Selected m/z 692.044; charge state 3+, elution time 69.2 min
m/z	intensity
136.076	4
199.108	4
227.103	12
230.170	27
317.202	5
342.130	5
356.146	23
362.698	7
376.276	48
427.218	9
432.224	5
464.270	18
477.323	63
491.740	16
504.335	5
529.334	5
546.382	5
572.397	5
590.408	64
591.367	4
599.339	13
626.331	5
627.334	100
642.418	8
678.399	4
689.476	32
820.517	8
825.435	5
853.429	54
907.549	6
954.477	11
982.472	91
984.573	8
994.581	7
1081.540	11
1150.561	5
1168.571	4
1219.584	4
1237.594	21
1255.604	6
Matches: {"[TMT6plex]-WLLLNDPEDASSGAK[TMT6plex]": 0.90}
Modified residues: a TMT 6/10/11-plex tag on the N-terminus and a TMT 6/10/11-plex tag on K15; Elemental formula: C87[13C]8H150N20[15N]2O29; Calculated mass: 2073.1148 Da; Explained intensity: 15%; Backbone bonds with an ion: 7 of 14; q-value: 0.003; Precursor neutral mass: 2073.110 Da; Stretches of unproven order: W1-L2, L4-D6, P7-A10, G13-A14
Fragment matches: 376.276 [y1]; 504.335 [y3]; 591.367 [y4]; 678.399 [y5]; 529.334 [b2]; 642.418 [b3]; 984.573 [b6]; 230.170 [tag ion]
Apparently also in the isolation window: [TMT6plex]-SFYPEEVSSMVLTK[TMT6plex], charge 3, m/z 692.38; its peaks: 464.270 [b2]; 477.323 [y2]; 590.408 [y3]; 627.334 [b3]; 689.476 [y4]; 820.517 [y5]; 853.429 [b5]; 907.549 [y6]; 982.472 [b6]; 994.581 [y7]; 1081.540 [b7]; 1168.571 [b8]; 1255.604 [b9]

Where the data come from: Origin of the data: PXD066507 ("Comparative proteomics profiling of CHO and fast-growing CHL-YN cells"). Organism(s): Cricetulus griseus. Sample conditions: tmt channels: CHO-K1-IgG cells, CHL-YN-IgG cells, lung tissue (triplicates); fraction: 12. For digestion, trypsin was used. Instrument: Orbitrap Fusion Lumos, HCD.